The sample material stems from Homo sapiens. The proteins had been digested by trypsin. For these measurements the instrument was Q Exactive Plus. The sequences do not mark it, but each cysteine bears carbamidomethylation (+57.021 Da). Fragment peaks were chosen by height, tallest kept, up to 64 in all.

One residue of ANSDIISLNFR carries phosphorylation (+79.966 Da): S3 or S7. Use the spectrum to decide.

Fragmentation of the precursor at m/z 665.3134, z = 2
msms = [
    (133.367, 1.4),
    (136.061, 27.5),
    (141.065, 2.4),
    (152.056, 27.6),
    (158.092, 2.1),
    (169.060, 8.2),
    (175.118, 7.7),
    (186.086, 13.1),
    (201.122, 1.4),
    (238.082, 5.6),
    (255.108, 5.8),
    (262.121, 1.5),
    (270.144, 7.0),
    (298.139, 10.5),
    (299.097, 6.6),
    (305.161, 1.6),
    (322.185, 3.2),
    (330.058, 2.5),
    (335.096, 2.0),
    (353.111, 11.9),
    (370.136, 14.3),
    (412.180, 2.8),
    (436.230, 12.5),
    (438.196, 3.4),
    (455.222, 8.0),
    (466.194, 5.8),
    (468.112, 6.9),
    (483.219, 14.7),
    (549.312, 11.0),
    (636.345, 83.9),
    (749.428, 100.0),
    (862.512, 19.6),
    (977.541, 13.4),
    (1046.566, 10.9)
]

When tested against y5 at 636.345, y6 at 749.428 and y7 at 862.512, the placement at S3 holds and the placement at S7 does not. Site = S3; peptide = ANS[+79.9663]DIISLNFR.

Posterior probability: 99%
Explained peaks: y1 175.118, y2 322.185, y3 436.230, y4 549.312, y5 636.345, y6 749.428, y7 862.512, y8 977.541, b2 186.086, b4 468.112, y2-NH3 305.161, y9-H3PO4 1046.566, b2-NH3 169.060, b3-H3PO4 255.108, b4-H3PO4 370.136, b5-H3PO4 483.219, a2 158.092, int. IS 201.122